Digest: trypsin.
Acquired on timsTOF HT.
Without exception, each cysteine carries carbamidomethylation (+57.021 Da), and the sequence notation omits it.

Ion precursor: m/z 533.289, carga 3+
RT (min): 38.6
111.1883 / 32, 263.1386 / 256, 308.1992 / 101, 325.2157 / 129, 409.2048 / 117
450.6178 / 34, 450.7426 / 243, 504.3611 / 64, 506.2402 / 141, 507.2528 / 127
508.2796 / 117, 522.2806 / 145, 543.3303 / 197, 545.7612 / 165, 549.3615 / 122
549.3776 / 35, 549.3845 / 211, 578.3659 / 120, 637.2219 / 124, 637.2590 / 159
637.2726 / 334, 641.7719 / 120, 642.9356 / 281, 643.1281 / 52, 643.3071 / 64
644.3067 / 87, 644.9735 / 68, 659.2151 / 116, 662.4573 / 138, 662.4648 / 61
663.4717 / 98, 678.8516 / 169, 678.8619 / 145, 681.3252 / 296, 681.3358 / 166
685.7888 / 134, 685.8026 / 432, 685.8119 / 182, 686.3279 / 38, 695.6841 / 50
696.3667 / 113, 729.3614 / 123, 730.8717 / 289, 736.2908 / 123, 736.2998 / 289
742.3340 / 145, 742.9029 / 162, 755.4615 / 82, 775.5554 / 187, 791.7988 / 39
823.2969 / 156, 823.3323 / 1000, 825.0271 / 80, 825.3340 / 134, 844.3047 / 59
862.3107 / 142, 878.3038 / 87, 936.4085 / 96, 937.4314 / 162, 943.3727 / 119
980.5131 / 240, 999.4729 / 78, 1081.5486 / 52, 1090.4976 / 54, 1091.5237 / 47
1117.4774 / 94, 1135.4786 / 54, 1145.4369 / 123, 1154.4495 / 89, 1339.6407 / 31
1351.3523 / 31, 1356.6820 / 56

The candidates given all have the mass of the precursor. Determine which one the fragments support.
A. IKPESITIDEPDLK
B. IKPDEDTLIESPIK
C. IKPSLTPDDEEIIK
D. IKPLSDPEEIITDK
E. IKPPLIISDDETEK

E (IKPPLIISDDETEK). The number of matched b and y ions is 4 for A, 4 for B, 3 for C, 3 for D and 10 for E.

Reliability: confident, 99%
Peaks accounted for: 823.3323: y7, 736.2998: y6, 775.5554: b7, 678.8516: y12 2+, 742.9029: y13 2+, 506.2402: y4, 662.4573: b6, 308.1992: internal-PPL, 936.4085: y8, 1356.6820: y12, 549.3776: b5, 1339.6407: y12-NH3